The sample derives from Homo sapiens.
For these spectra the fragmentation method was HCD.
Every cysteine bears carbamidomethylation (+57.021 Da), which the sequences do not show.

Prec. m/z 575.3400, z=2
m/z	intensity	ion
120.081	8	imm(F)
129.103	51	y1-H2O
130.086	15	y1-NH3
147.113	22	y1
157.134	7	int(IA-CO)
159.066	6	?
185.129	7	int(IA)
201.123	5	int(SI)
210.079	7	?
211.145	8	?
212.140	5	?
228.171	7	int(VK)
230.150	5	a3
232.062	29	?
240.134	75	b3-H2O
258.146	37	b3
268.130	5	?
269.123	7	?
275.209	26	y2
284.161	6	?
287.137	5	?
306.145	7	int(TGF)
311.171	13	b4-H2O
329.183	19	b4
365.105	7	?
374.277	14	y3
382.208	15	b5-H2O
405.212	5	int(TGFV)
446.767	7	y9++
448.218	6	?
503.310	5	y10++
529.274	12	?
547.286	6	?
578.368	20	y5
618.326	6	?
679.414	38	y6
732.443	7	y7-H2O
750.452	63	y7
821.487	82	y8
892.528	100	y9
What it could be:
#1 GSIAAATGFVKK (prob. 90%)
Elemental formula: C52H88N14O15; Calculated monoisotopic mass: 1148.6554 Da; Precursor mass error: +8.8 ppm; Matched intensity: 85%; Bond coverage: 9 of 11; Precursor neutral mass: 1148.665 Da